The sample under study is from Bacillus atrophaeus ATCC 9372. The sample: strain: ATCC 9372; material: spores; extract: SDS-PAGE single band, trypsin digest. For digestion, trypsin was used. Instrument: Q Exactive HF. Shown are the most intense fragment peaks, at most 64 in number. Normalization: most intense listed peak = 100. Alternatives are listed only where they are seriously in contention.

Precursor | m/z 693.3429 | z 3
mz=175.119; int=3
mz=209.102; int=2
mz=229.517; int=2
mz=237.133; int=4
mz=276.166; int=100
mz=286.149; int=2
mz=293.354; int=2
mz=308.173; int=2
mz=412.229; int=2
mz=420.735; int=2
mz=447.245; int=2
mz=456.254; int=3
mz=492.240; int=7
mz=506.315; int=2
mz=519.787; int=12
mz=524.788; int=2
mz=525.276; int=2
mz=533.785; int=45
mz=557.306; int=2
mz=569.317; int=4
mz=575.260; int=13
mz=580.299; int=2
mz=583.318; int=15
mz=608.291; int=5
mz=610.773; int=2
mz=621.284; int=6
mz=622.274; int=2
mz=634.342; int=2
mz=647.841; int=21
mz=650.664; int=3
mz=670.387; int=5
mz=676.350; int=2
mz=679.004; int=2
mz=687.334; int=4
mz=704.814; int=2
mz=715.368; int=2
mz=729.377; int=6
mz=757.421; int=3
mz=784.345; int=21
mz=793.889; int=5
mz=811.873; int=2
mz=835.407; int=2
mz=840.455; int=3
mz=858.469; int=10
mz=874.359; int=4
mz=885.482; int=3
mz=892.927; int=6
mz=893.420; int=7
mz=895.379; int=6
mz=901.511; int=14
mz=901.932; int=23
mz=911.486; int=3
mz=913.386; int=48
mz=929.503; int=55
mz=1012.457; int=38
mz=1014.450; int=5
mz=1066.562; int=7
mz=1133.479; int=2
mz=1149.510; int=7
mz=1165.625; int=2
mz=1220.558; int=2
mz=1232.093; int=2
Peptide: ERGITISTAHVEYETDTR - 99%
PTMs: none; Formula: C87H140N26O33; Mass error: -0.4 ppm; Matched intensity: 89%; Bond coverage: 14 of 17; Protein: Elongation factor Tu (tuf, A0ABN3ZL50); Order taken from the database: E1-R2, G3-I4, T15-D16
Ion assignments:
mz=175.119; int=3; label=y1+
mz=209.102; int=2; label=int. AH
mz=229.517; int=2; label=?
mz=237.133; int=4; label=int. HV
mz=276.166; int=100; label=y2+
mz=286.149; int=2; label=b2+
mz=293.354; int=2; label=?
mz=308.173; int=2; label=int. AHV
mz=412.229; int=2; label=?
mz=420.735; int=2; label=b8-H2O++
mz=447.245; int=2; label=?
mz=456.254; int=3; label=b4+
mz=492.240; int=7; label=y4+
mz=506.315; int=2; label=?
mz=519.787; int=12; label=?
mz=524.788; int=2; label=b10-H2O++
mz=525.276; int=2; label=b10-NH3++
mz=533.785; int=45; label=b10++
mz=557.306; int=2; label=b5+
mz=569.317; int=4; label=?
mz=575.260; int=13; label=y9++
mz=580.299; int=2; label=?
mz=583.318; int=15; label=b11++
mz=608.291; int=5; label=?
mz=610.773; int=2; label=y10++
mz=621.284; int=6; label=y5+
mz=622.274; int=2; label=?
mz=634.342; int=2; label=?
mz=647.841; int=21; label=b12++
mz=650.664; int=3; label=?
mz=670.387; int=5; label=b6+
mz=676.350; int=2; label=?
mz=679.004; int=2; label=?
mz=687.334; int=4; label=prec-H2O+++
mz=704.814; int=2; label=y12++
mz=715.368; int=2; label=?
mz=729.377; int=6; label=b13++
mz=757.421; int=3; label=b7+
mz=784.345; int=21; label=y6+
mz=793.889; int=5; label=b14++
mz=811.873; int=2; label=y14++
mz=835.407; int=2; label=b15-H2O++
mz=840.455; int=3; label=b8-H2O+
mz=858.469; int=10; label=b8+
mz=874.359; int=4; label=?
mz=885.482; int=3; label=?
mz=892.927; int=6; label=b16-H2O++
mz=893.420; int=7; label=b16-NH3++
mz=895.379; int=6; label=y7-H2O+
mz=901.511; int=14; label=a9+
mz=901.932; int=23; label=b16++
mz=911.486; int=3; label=b9-H2O+
mz=913.386; int=48; label=y7+
mz=929.503; int=55; label=b9+
mz=1012.457; int=38; label=y8+
mz=1014.450; int=5; label=?
mz=1066.562; int=7; label=b10+
mz=1133.479; int=2; label=?
mz=1149.510; int=7; label=y9+
mz=1165.625; int=2; label=b11+
mz=1220.558; int=2; label=y10+
mz=1232.093; int=2; label=?